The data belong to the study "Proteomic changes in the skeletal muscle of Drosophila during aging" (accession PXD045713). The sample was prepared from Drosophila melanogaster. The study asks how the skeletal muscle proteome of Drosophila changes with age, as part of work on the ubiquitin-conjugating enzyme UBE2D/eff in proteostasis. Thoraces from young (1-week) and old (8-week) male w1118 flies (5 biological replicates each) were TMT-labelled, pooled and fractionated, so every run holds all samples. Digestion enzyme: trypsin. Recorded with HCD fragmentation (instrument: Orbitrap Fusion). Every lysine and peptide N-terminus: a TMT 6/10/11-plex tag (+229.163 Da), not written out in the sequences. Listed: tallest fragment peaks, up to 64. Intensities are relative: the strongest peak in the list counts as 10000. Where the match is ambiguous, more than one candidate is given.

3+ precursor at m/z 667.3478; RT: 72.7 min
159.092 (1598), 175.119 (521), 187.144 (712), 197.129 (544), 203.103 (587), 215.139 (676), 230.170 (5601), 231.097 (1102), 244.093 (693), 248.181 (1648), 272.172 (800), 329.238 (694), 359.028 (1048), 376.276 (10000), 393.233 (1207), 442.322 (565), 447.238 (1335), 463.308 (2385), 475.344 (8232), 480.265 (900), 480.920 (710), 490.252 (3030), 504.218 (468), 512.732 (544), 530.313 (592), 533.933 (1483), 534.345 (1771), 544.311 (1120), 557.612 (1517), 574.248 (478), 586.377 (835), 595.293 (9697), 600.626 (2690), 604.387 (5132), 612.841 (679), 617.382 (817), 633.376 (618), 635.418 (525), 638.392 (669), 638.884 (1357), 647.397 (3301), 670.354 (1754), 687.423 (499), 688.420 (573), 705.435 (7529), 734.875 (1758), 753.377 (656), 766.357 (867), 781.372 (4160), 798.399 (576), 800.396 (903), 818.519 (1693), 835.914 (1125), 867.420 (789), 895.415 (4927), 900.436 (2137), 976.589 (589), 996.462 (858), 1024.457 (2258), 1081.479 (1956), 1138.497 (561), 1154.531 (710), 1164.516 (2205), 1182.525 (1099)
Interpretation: YSDWNEGTLTEVK
Match confidence: almost certain
Formula: C84[13C]8H140N18[15N]2O29 | Theoretical neutral mass: 1999.0304 Da | Precursor mass error: -4.4 ppm | Explained intensity: 66% | Backbone bonds with an ion: 12 of 12 | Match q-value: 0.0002 | Precursor neutral mass: 1999.022 Da | Order not shown by the fragments: none
Fragment ions:
imm(W): 159.09
int(TL-CO): 187.14
int(TL-H2O): 197.13
int(TE-CO): 203.10
int(TL): 215.14
tag ion: 230.17
int(TE): 231.10
int(NE): 244.09
y1: 376.28
b1: 393.23
y2: 475.34
b2: 480.27
y8-H2O++: 544.31
y3-H2O: 586.38
b3: 595.29
y3: 604.39
y4-H2O: 687.42
y4: 705.44
a4: 753.38
b4: 781.37
y5: 818.52
a5: 867.42
b5: 895.42
y7: 976.59
a6: 996.46
b6: 1024.46
b7: 1081.48
a8: 1154.53
b8-H2O: 1164.52
b8: 1182.53